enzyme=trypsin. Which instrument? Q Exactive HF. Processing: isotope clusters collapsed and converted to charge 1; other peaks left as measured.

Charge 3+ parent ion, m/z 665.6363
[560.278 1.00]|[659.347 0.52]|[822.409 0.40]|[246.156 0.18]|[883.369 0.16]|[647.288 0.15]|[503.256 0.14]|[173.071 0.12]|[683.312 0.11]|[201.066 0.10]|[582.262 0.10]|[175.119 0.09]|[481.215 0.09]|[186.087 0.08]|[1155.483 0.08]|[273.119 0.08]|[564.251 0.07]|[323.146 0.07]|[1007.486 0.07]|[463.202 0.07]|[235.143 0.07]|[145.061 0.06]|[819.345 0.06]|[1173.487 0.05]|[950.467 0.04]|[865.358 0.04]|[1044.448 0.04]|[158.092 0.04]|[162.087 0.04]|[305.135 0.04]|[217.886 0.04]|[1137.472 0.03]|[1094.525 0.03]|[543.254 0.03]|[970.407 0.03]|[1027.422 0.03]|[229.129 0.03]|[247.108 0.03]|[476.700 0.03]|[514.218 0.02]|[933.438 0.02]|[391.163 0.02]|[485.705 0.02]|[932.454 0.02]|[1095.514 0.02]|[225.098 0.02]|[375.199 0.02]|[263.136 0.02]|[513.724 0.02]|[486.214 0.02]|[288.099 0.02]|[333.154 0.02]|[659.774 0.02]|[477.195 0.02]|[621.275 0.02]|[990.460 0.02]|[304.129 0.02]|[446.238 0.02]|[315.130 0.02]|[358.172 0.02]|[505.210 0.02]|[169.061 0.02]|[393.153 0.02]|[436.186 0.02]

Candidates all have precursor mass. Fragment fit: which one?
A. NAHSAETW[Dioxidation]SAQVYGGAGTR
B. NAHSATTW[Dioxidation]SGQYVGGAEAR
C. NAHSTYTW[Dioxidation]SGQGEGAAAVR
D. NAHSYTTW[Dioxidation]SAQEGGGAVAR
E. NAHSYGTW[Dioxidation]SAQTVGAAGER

B
Matched fragment ions of the b and y series: 4 for A, 17 for B, 4 for C, 4 for D and 7 for E.

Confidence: fairly confident
Peaks accounted for:
mz,ion
145.061,internal SG
158.092,a2
169.061,b2-NH3
175.119,y1
186.087,b2
225.098,internal HS
229.129,y2-NH3
235.143,internal YV-CO
246.156,y2
263.136,internal YV
273.119,internal SGQ
305.135,b3-H2O
315.130,internal GGAE
323.146,b3
333.154,b7-H2O(2+)
358.172,y3-NH3
375.199,y3
393.153,b4-NH3
446.238,y4
463.202,b5-H2O
481.215,b5
485.705,b9-H2O(2+)
503.256,y5
514.218,b10-H2O(2+)
543.254,y6-NH3
560.278,y6
564.251,b6-H2O
582.262,b6
659.347,y7
659.774,b12-H2O(2+)
683.312,b7
822.409,y8
883.369,b8-H2O
932.454,y9-H2O
933.438,y9-NH3
950.467,y9
970.407,b9-H2O
990.460,y10-NH3
1007.486,y10
1027.422,b10-H2O
1094.525,y11
1155.483,b11-H2O
1173.487,b11